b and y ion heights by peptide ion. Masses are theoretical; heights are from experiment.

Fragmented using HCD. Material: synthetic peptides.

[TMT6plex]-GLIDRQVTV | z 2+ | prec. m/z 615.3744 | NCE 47
{118.09, 7} y1
{219.13, 23} y2
{287.19, 36} b1
{392.75, 56} b5++
{400.28, 100} b2
{456.78, 11} b6++
{513.36, 74} b3
{556.83, 4} b8++
{602.36, 47} y5
{628.39, 91} b4
{717.39, 6} y6
{784.49, 31} b5
{830.47, 7} y7
{943.56, 4} y8

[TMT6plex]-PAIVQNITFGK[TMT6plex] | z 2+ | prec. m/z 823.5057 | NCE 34
{327.22, 3} b1
{376.28, 29} y1
{398.26, 81} b2
{433.30, 46} y2
{511.34, 100} b3
{580.37, 33} y3
{610.41, 62} b4
{681.41, 56} y4
{738.47, 32} b5
{794.50, 22} y5
{852.51, 38} b6
{908.54, 30} y6
{965.60, 27} b7
{1036.60, 33} y7
{1066.65, 11} b8
{1135.67, 42} y8
{1213.71, 7} b9
{1248.75, 11} y9
{1270.74, 3} b10
{1319.79, 4} y10

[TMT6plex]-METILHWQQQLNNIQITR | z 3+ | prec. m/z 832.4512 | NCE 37
{175.12, 21} y1
{276.17, 10} y2
{361.21, 10} b1
{389.25, 7} y3
{477.77, 36} b6++
{490.25, 12} b2
{517.31, 12} y4
{570.81, 10} b7++
{591.30, 38} b3
{634.84, 17} b8++
{698.87, 11} b9++
{704.39, 75} b4
{744.44, 11} y6
{762.90, 4} b10++
{771.41, 4} y12++
{817.47, 100} b5
{858.48, 21} y7
{954.53, 15} b6
{971.56, 18} y8
{1003.55, 4} y16++
{1099.62, 10} y9
{1227.68, 14} y10
{1355.74, 11} y11
{1541.82, 6} y12

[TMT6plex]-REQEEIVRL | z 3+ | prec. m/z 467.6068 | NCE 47
{132.10, 7} y1
{193.64, 35} b1++
{194.14, 6} y3++
{258.16, 17} b2++
{288.20, 20} y2
{322.19, 17} b3++
{386.27, 5} b1
{386.71, 48} b4++
{387.27, 78} y3
{451.23, 100} b5++
{500.36, 17} y4
{507.77, 10} b6++
{508.27, 5} y8++
{515.31, 29} b2
{629.40, 8} y5
{643.37, 1} b3
{758.44, 3} y6
{772.42, 5} b4
{886.50, 2} y7
{901.46, 12} b5
{1014.54, 2} b6
{1015.54, 3} y8

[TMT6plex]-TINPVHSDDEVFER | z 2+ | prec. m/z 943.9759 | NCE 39
{175.12, 97} y1
{304.16, 8} y2
{331.22, 100} b1
{444.30, 47} b2
{451.23, 9} y3
{489.78, 4} b7++
{547.30, 6} b8++
{550.30, 24} y4
{558.34, 87} b3
{604.81, 10} b9++
{655.40, 19} b4
{669.33, 15} b10++
{679.34, 59} y5
{754.47, 29} b5
{794.37, 42} y6
{891.52, 7} b6
{909.39, 6} y7
{996.43, 19} y8
{1133.49, 11} y9
{1232.55, 6} y10
{1329.61, 13} y11
{1337.65, 4} b10
{1443.65, 4} y12

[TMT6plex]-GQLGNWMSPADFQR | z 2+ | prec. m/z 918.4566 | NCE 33
{175.12, 39} y1
{287.19, 20} b1
{303.18, 4} y2
{415.25, 38} b2
{450.25, 100} y3
{528.33, 26} b3
{585.36, 6} b4
{699.40, 40} b5
{733.36, 23} y6
{820.39, 22} y7
{885.48, 28} b6
{951.44, 16} y8
{1016.52, 34} b7
{1103.55, 38} b8
{1137.51, 14} y9
{1251.56, 7} y10
{1308.58, 27} y11
{1386.67, 31} b11
{1421.66, 7} y12

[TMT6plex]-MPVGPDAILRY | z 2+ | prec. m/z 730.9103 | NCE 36
{182.08, 2} y1
{338.18, 4} y2
{361.21, 77} b1
{451.27, 3} y3
{458.26, 7} b2
{550.81, 3} y10++
{557.33, 20} b3
{564.35, 3} y4
{614.35, 15} b4
{635.39, 65} y5
{640.37, 6} b10++
{750.41, 2} y6
{826.43, 29} b6
{847.47, 8} y7
{897.47, 25} b7
{904.49, 25} y8
{1003.56, 8} y9
{1010.55, 12} b8
{1100.61, 100} y10
{1123.64, 4} b9

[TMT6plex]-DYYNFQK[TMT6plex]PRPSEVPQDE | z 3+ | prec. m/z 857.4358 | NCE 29
{148.06, 12} y1
{263.09, 21} y2
{345.20, 37} b1
{391.15, 11} y3
{488.20, 100} y4
{508.26, 12} b2
{587.27, 4} y5
{671.32, 11} b3
{709.38, 46} b7++
{755.91, 5} y11++
{757.91, 2} b8++
{785.37, 14} b4
{819.94, 4} y12++
{835.96, 14} b9++
{893.47, 4} y13++
{900.39, 2} y8
{928.00, 5} b11++
{932.44, 5} b5
{950.49, 4} y14++
{992.52, 100} b12++
{1042.05, 65} b13++
{1056.50, 2} y9
{1060.49, 5} b6
{1113.56, 11} y16++
{1153.55, 14} y10
{1154.61, 12} b15++
{1212.12, 4} b16++
{1417.75, 2} b7

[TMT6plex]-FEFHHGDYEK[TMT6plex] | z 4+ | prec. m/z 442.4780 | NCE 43
{309.83, 3} b5+++
{367.18, 2} b7+++
{376.28, 100} y1
{377.24, 19} b1
{395.71, 2} b4++
{464.24, 4} b5++
{492.75, 8} b6++
{505.32, 18} y2
{506.28, 56} b2
{550.26, 17} b7++
{653.35, 41} b3
{790.41, 28} b4

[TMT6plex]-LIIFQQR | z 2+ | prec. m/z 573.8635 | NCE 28
{175.12, 72} y1
{303.18, 6} y2
{343.25, 100} b1
{431.24, 7} y3
{456.34, 55} b2
{569.42, 76} b3
{578.30, 19} y4
{691.39, 34} y5
{716.49, 41} b4
{804.47, 60} y6
{844.55, 32} b5
{972.61, 21} b6

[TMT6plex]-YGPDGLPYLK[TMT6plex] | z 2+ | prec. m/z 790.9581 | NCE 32
{376.28, 33} y1
{393.23, 34} b1
{450.26, 20} b2
{489.36, 17} y2
{547.31, 1} b3
{652.42, 4} y3
{662.33, 78} b4
{719.36, 21} b5
{749.48, 100} y4
{832.44, 46} b6
{862.56, 5} y5
{919.58, 53} y6
{929.49, 2} b7
{1034.61, 3} y7
{1092.56, 8} b8
{1131.66, 10} y8
{1188.68, 18} y9
{1205.64, 7} b9

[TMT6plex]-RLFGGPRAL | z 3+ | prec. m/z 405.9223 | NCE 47
{132.10, 46} y1
{193.64, 83} b1++
{203.14, 8} y2
{228.65, 7} y4++
{250.18, 6} b2++
{323.72, 10} b3++
{352.23, 36} b4++
{359.24, 17} y3
{380.74, 100} b5++
{386.27, 18} b1
{429.26, 12} b6++
{456.29, 28} y4
{513.31, 25} y5
{570.34, 67} y6
{703.45, 9} b4
{717.40, 45} y7
{760.47, 14} b5
{830.49, 8} y8
{857.52, 6} b6

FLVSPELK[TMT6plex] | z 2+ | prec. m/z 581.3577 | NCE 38
{261.16, 82} b2
{358.23, 48} y4++
{360.23, 8} b3
{376.28, 55} y1
{401.75, 5} y5++
{447.26, 5} b4
{489.36, 59} y2
{618.40, 30} y3
{715.46, 100} y4
{802.49, 57} y5
{901.56, 23} y6

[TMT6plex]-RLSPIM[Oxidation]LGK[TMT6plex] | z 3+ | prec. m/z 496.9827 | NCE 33
{293.70, 10} b3++
{376.28, 10} y1
{398.77, 40} b5++
{433.30, 100} y2
{472.28, 60} b6++
{546.38, 60} y3
{693.42, 20} y4